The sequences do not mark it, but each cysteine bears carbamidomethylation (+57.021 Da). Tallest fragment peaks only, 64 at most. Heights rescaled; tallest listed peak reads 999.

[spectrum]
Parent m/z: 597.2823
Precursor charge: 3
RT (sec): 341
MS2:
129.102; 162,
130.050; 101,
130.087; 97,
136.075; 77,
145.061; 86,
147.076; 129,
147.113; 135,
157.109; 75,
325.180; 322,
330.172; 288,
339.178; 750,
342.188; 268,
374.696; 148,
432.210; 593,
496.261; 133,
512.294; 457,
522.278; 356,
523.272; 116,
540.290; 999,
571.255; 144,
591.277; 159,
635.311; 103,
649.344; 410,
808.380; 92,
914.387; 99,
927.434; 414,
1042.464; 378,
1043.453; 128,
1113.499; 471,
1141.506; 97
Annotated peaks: y1 = 147.113; y5 = 649.344; y5++ = 325.180; y7 = 927.434; y8 = 1042.464; y9 = 1113.499; b4 = 342.188; b6 = 540.290; b7++ = 339.178; b8++ = 374.696; b9++ = 432.210; b11 = 1141.506; b11++ = 571.255; y1-H2O = 129.102; y1-NH3 = 130.087; b6-H2O = 522.278; b7-H2O++ = 330.172; a6 = 512.294; precursor-H2O+++ = 591.277; imm Y = 136.075
Proposed sequence: RGGAPTHADYDCRSVK (highly likely)
Chemical formula: C73H116N26O25S | Calculated monoisotopic mass: 1788.8326 Da | Error: -4.2 ppm | Backbone bonds with an ion: 7 of 15 | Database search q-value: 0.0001 | Taxon: Myxococcus xanthus | Precursor neutral mass: 1788.825 Da

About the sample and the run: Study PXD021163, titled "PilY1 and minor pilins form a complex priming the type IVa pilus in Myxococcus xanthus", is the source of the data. Derived from Myxococcus xanthus DK 1622. Sample details: strain: DK1622 derivative. Proteins were subjected to digestion with trypsin. Instrument | Q Exactive.